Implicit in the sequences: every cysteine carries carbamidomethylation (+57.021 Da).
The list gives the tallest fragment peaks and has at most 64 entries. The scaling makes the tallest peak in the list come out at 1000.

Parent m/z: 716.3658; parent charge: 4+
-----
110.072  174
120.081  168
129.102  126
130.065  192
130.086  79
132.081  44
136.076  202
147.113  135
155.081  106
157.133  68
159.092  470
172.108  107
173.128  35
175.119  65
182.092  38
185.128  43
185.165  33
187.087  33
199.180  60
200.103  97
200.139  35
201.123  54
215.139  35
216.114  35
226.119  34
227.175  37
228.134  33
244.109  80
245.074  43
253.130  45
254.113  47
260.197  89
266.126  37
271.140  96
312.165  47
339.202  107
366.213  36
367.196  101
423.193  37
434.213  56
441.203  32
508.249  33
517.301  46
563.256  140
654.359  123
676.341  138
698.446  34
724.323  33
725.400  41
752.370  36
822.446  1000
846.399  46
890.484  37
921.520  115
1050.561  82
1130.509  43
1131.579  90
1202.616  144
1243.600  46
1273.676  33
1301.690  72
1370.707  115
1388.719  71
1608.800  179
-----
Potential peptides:
* QAALLGESIHEAVSYGWEVPAHQEIK | 0.90
Modifications: none
Chemical formula: C129H196N34O40
Mass error: -0.2 ppm
Cleavages seen: 10 of 25
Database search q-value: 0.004
Specificity: one end was not made by the enzyme
Marked peaks: y1 at 147.113, y2 at 260.197, y4 at 517.301, y5 at 654.359, y6 at 725.400, y7 at 822.446, y8 at 921.520, y9 at 1050.561, b2 at 200.103, b3 at 271.140, y1-H2O at 129.102, y1-NH3 at 130.086, b2-H2O at 182.092, b3-H2O at 253.130, b3-NH3 at 254.113, b4-H2O at 366.213, b4-NH3 at 367.196, b11-H2O at 1131.579, b12-H2O at 1202.616, b13-H2O at 1301.690, b14-H2O at 1388.719, b16-H2O at 1608.800, a2 at 172.108, internal AL-CO at 157.133, internal SI-CO at 173.128, internal AL at 185.128, internal LL-CO at 199.180, internal SI at 201.123, internal GW-CO at 216.114, internal LL at 227.175, internal GW at 244.109, internal HQ at 266.126, internal PAHQ at 434.213, internal HQEI at 508.249, internal PAHQE at 563.256, internal PAHQEI at 676.341, imm H at 110.072, imm Y at 136.076, imm W at 159.092

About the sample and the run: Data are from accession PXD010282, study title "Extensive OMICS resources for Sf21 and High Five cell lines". The study's record names Spodoptera frugiperda and Trichoplusia ni. Sample details: strain: Sf21; material: cells; extract: tryptic peptides, high pH reversed-phase prefractionated; method: MaxQuant Andromeda peak list, HCD FTMS. The sample was digested using trypsin. Fragment m/z values are singly charged equivalents where a charge could be assigned, and as recorded otherwise.